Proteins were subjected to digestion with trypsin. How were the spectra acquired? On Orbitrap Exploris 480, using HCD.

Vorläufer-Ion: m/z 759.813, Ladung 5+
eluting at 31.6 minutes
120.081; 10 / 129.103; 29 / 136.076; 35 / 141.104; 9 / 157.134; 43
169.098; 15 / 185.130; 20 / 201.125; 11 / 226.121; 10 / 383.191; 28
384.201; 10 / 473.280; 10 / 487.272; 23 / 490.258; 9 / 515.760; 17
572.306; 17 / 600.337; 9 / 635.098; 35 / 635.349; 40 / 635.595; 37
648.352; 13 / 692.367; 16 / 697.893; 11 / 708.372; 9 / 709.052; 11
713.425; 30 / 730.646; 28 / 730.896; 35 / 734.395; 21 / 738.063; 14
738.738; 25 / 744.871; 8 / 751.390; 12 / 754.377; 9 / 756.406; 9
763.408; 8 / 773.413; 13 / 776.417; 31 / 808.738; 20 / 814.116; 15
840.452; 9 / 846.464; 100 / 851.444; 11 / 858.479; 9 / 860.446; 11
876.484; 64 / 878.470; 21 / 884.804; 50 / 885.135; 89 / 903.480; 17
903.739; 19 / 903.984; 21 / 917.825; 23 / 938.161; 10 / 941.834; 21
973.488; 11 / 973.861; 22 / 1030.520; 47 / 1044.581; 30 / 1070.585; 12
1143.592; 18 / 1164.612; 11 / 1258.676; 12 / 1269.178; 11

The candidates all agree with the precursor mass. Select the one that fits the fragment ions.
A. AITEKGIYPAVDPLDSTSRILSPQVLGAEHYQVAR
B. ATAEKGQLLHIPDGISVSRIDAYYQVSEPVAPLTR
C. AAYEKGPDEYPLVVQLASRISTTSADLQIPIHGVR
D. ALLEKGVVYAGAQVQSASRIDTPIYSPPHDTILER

A, which is AITEKGIYPAVDPLDSTSRILSPQVLGAEHYQVAR. Matching b and y ions: 25 for A, 1 for B, 2 for C and 2 for D.

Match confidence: 99%
Peak annotations: 136.076 immonium Y, 141.104 internal PA-CO, 157.134 a2, 169.098 internal PA, 185.130 b2, 201.125 internal LS, 226.121 internal PQ, 473.280 y4, 487.272 b9²⁺, 515.760 y9²⁺, 572.306 y10²⁺, 600.337 b6, 709.052 y19³⁺, 713.425 b7, 734.395 y13²⁺, 738.063 y20³⁺, 756.406 precursor-NH3⁵⁺, 773.413 y6, 776.417 y21³⁺, 814.116 y22³⁺, 846.464 y23³⁺, 858.479 b8-H2O, 876.484 b8, 884.804 b25³⁺, 885.135 b25³⁺+i, 917.825 y25³⁺, 973.488 y8, 973.861 y27³⁺, 1030.520 y9, 1044.581 b10, 1143.592 y10, 1164.612 b22²⁺, 1258.676 b12, 1269.178 y23²⁺